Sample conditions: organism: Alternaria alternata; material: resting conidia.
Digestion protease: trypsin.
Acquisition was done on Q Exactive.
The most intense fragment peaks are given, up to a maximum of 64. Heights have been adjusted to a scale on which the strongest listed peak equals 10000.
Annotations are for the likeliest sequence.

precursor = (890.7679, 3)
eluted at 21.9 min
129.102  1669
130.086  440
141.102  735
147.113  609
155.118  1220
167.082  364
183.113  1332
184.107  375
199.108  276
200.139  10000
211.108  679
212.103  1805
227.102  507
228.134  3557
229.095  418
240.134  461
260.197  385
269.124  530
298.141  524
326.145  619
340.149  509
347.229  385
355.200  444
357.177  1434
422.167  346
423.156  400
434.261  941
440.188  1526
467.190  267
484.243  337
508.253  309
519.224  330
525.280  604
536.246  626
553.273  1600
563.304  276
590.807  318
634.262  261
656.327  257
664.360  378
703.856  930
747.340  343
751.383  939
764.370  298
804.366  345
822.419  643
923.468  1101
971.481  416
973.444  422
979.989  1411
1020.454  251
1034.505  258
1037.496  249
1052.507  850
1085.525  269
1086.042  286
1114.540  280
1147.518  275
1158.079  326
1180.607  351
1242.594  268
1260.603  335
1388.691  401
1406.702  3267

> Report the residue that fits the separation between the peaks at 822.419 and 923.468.
Here the gap is 101.049, a match for threonine (T) with its residue mass of 101.048.

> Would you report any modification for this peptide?
No, nothing to report.

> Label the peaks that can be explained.
y1 at 147.11, y2 at 260.20, y3 at 347.23, y4 at 434.26, y5 at 563.30, y7 at 751.38, y8 at 822.42, y9 at 923.47, y10 at 1052.51, y11 at 1180.61, y11^2 at 590.81, y13 at 1406.70, y13^2 at 703.86, y18^2 at 979.99, y20^2 at 1085.53, b2 at 228.13, b3 at 357.18, y1-H2O at 129.10, y1-NH3 at 130.09, y10-H2O at 1034.51, y13-H2O at 1388.69, y18-NH3^2 at 971.48, b2-NH3 at 211.11, b3-NH3 at 340.15, a2 at 200.14, PN-CO internal at 184.11, PE-CO internal at 199.11, PN internal at 212.10, PE internal at 227.10, NN internal at 229.10, GPN internal at 269.12, NPN internal at 326.15, PEK internal at 355.20, NPNN internal at 440.19, PEKE internal at 484.24, PNNNI internal at 553.27, PEKETA internal at 656.33

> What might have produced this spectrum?
NIESGPNPNNNIPEKETASTESSIK
Chance of being right: 0.99

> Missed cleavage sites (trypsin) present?
1 missed, following K15.